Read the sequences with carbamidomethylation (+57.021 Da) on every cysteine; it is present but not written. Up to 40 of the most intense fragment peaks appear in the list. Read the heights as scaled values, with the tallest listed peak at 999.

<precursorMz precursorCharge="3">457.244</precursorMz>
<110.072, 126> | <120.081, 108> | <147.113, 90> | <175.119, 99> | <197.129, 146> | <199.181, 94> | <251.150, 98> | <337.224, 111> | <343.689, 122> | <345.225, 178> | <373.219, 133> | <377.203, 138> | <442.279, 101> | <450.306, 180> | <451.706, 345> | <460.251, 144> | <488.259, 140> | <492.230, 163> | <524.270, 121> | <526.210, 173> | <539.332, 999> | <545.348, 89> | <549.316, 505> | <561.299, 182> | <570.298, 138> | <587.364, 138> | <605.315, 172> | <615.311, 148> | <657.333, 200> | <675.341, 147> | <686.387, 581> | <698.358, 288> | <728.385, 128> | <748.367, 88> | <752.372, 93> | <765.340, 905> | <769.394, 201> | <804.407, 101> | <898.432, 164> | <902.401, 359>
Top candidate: QILLHCLDTEK - almost certain
Calculated mass: 1368.7071 Da
Intensity explained: 36%
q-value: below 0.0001
Source protein: HEAT repeat-containing protein (BN1205_026320, B6KJ39)
Residues: 91-101
Order taken from the database: Q1-L4, T9-E10
Annotated peaks: immonium H = 110.07, y1 = 147.11, b3-H2O = 337.22, y3 = 377.20, b4-H2O = 450.31, y7^2+ = 451.71, b8-H2O^2+ = 488.26, y4 = 492.23, HCLD internal = 526.21, b5-H2O = 587.36, y5 = 605.32, y6 = 765.34, y7 = 902.40

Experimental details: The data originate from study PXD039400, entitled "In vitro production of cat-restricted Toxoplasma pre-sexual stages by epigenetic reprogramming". The study covers Homo sapiens and Toxoplasma gondii RH. Conditions of this sample: strain: RH AP2XII-1 mAID / AP2XI-2 mAID; material: infected human foreskin fibroblast cells; genotype: AP2XII-1 and AP2XI-2 conditional double knockdown (auxin-inducible degron); treatment: indole-3-acetic acid (AP2 depletion); time: 48 h; medium: DMEM with 10% fetal bovine serum. The enzyme used for digestion was trypsin. MS used: Q Exactive HF.